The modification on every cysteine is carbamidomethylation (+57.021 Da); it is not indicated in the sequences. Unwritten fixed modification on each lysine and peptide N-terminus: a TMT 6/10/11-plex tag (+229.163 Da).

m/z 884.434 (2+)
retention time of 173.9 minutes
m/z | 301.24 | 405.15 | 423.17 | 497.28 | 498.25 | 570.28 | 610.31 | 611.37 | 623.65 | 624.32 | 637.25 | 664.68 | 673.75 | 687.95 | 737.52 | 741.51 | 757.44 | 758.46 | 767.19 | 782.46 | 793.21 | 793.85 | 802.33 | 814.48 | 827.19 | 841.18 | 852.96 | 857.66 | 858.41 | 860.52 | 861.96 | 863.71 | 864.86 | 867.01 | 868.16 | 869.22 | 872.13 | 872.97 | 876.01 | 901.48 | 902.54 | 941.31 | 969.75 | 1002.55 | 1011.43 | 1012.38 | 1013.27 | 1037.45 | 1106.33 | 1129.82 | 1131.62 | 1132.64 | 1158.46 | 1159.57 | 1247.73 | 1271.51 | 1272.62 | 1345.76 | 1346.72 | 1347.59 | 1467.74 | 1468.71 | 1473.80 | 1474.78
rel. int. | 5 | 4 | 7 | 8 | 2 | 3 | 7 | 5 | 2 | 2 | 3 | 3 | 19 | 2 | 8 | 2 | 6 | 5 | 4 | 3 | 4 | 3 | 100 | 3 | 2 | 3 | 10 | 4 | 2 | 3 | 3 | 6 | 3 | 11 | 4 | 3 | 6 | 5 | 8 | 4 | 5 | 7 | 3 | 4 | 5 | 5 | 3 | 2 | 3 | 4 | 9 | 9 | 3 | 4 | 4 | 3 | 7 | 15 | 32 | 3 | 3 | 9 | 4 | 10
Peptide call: APVIM(+15.99)GSTEDVQEF
P(correct): 0.99
Monoisotopic mass: 1766.8600 Da; Matched intensity: 21%; Bonds covered: 10 of 13; Organism: Rattus norvegicus; Measured neutral mass: 1766.853 Da; Stretches of unproven order: P2-V3, D10-V11, E13-F14
Identified fragments:
b1	301.24
y3-18	405.15
y3	423.17
b3	497.28
b3+i	498.25
b4	610.31
y5	637.25
b5	757.44
b6	814.48
b7	901.48
b8	1002.55
y9	1011.43
b9	1131.62
y10	1158.46
y11	1271.51
b11	1345.76
y13	1467.74
b12	1473.80

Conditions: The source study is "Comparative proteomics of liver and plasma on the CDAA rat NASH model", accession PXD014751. The sample originates from Rattus norvegicus. Sample conditions: strain: Han Wistar (RjHan:WI); time: 12 weeks on diet; diet: CDAA and CSAA animals mixed in one TMT plex. Protease used: trypsin. The instrument in this experiment was Orbitrap Fusion Lumos; ions were fragmented by CID. Fragment m/z values are accurate only to about 0.5.